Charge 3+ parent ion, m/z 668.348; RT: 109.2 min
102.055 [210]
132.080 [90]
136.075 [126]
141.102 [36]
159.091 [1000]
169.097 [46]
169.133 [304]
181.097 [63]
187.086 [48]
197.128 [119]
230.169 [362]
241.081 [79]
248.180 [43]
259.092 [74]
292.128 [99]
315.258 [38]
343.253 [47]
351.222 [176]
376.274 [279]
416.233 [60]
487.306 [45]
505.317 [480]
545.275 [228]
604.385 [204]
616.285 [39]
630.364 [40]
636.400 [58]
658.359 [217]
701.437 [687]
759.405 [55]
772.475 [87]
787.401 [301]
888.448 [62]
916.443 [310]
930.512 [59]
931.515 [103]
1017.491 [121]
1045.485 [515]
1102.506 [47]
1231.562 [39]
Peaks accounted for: immonium E at 102.055; internal-AP-CO at 141.102; immonium W at 159.091; internal-AP at 169.097; internal-PV-CO at 169.133; internal-PV at 197.128; whole tag at 230.169; internal-EE-H2O at 241.081; internal-EE at 259.092; y4 2+ at 351.222; y1 at 376.274; b2 at 416.233; y2-H2O at 487.306; y2 at 505.317; b3 at 545.275; y3 at 604.385; a4 at 630.364; b4 at 658.359; y4 at 701.437; a5 at 759.405; y5 at 772.475; b5 at 787.401; a6 at 888.448; b6 at 916.443; a7 at 1017.491; b7 at 1045.485; b8 at 1231.562
First choice: (+229.16)-GEELEEEWAPVEK(+229.16) - confident, 99%
Mods: a TMT 6/10/11-plex tag on the N-terminus and a TMT 6/10/11-plex tag on K13
Chemical formula: C84[13C]8H141N17[15N]2O30
Matched intensity: 88%
Protein: Adipocyte enhancer-binding protein 1 (Aebp1, Q640N1)
Species: Mus musculus
Observed mass: 2002.022 Da

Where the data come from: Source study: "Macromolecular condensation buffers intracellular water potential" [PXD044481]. The sample comes from Mus musculus. Sample conditions: material: primary lung fibroblasts; tmt channels: control, hypoosmotic, hyperosmotic, low temperature, high temperature (duplicates) mixed in one run. Digestion: trypsin. Precursors were fragmented using HCD; instrument: Q Exactive.